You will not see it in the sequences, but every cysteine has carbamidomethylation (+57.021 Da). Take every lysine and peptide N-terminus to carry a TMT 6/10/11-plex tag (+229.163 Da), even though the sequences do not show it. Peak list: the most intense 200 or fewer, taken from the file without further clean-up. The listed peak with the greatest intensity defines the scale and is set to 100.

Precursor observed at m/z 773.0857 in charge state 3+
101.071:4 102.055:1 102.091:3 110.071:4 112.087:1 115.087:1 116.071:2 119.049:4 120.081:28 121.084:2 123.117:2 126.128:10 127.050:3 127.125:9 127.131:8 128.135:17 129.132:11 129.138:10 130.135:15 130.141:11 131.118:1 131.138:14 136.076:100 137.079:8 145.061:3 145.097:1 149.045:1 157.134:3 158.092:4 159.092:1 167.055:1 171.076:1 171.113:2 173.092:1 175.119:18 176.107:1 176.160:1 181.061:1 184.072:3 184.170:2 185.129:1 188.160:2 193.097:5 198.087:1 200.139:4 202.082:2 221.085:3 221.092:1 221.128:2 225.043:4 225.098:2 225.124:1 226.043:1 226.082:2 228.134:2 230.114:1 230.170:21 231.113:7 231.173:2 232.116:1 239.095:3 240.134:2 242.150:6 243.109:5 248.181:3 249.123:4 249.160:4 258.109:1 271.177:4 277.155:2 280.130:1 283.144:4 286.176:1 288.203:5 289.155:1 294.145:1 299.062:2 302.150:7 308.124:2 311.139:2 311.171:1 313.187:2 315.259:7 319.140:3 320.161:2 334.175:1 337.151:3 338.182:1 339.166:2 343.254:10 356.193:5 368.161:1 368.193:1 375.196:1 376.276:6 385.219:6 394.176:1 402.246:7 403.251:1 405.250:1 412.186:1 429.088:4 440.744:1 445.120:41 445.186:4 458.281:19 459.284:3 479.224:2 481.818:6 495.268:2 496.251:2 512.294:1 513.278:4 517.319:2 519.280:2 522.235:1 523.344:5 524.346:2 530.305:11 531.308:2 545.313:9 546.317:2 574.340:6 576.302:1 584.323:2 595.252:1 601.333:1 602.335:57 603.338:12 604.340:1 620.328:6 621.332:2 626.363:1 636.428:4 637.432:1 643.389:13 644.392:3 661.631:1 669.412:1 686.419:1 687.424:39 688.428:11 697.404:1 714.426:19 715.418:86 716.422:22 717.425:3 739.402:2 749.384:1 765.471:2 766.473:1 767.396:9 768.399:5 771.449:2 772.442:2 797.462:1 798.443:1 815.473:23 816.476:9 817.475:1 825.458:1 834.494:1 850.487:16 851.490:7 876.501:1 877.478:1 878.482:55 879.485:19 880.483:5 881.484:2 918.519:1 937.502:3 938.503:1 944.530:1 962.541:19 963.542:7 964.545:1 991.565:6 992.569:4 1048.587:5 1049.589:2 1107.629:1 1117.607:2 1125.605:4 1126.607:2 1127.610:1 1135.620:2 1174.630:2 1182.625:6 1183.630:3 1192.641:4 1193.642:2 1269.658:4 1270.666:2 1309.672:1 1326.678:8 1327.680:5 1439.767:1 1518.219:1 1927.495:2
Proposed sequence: IDSGLYLGSGYFTAIQNLR (99%)
Theoretical neutral mass: 2316.2317 Da
Bonds covered: 18 of 18
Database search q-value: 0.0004
Protein match: Lactotransferrin (LTF, P02788)
Location: 333-351
Species: Homo sapiens
Precursor neutral mass: 2316.235 Da
Stretches of unproven order: none
Annotation: 175.119 y1, 288.203 y2, 402.246 y3, 530.305 y4, 643.389 y5, 714.426 y6, 815.473 y7, 962.541 y8, 1125.605 y9, 1182.625 y10, 1269.658 y11, 1326.678 y12, 1439.767 y13, 343.254 b1, 458.281 b2, 545.313 b3, 602.335 b4, 715.418 b5, 878.482 b6, 991.565 b7, 1048.587 b8, 1135.620 b9, 1192.641 b10, 158.092 y1-NH3, 271.177 y2-NH3, 385.219 y3-NH3, 512.294 y4-H2O, 513.278 y4-NH3, 626.363 y5-NH3, 797.462 y7-H2O, 798.443 y7-NH3, 944.530 y8-H2O, 584.323 b4-H2O, 697.404 b5-H2O, 1117.607 b9-H2O, 1174.630 b10-H2O, 315.259 a1, 517.319 a3, 574.340 a4, 687.424 a5, 850.487 a6, 1107.629 a9, 127.050 internal-SG-H2O, 145.061 internal-SG, 145.097 internal-TA-CO, 157.134 internal-AI-CO, 171.113 internal-GL, 173.092 internal-TA, 184.072 internal-GSG-H2O, 185.129 internal-AI, 193.097 internal-GY-CO, 200.139 internal-NL-CO, 202.082 internal-GSG, 221.092 internal-GY, 221.128 internal-FT-CO, 228.134 internal-NL, 231.113 internal-FT-H2O, 242.150 internal-IQ, 243.109 internal-QN, 249.123 internal-FT, 249.160 internal-LY-CO, 277.155 internal-LY, 283.144 internal-YF-CO, 286.176 internal-TAI, 302.150 internal-FTA-H2O, 308.124 internal-SGY, 311.139 internal-YF, 313.187 internal-AIQ, 320.161 internal-FTA, 334.175 internal-GLY, 356.193 internal-IQN, 368.161 internal-GYF, 394.176 internal-YFT-H2O, 412.186 internal-YFT, 101.071 Imm-Q, 112.087 Imm-R-NH3, 120.081 Imm-F, 136.076 Imm-Y, 230.170 tag ion, 126.128 reporter ion, 127.125 reporter ion, 127.131 reporter ion, 128.135 reporter ion, 129.132 reporter ion, 129.138 reporter ion, 130.135 reporter ion, 130.141 reporter ion, 131.138 reporter ion, 121.084 Imm-F isotope, 137.079 Imm-Y isotope, 231.173 tag ion isotope, 232.116 internal-FT-H2O isotope, 403.251 y3 isotope, 459.284 b2 isotope, 531.308 y4 isotope, 546.317 b3 isotope, 603.338 b4 isotope, 604.340 b4 2nd isotope, 644.392 y5 isotope, 688.428 a5 isotope, 716.422 b5 isotope, 717.425 b5 2nd isotope, 816.476 y7 isotope, 817.475 y7 2nd isotope, 851.490 a6 isotope, 879.485 b6 isotope, 880.483 b6 2nd isotope, 881.484 b6 3rd isotope, 963.542 y8 isotope, 964.545 y8 2nd isotope, 992.569 b7 isotope, 1049.589 b8 isotope, 1126.607 y9 isotope, 1127.610 y9 2nd isotope, 1183.630 y10 isotope, 1193.642 b10 isotope, 1270.666 y11 isotope, 1327.680 y12 isotope

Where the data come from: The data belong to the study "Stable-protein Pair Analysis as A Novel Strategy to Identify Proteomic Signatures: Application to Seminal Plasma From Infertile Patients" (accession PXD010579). Taxon: Homo sapiens. The protease here was trypsin. Data were collected with HCD fragmentation on LTQ Orbitrap Velos.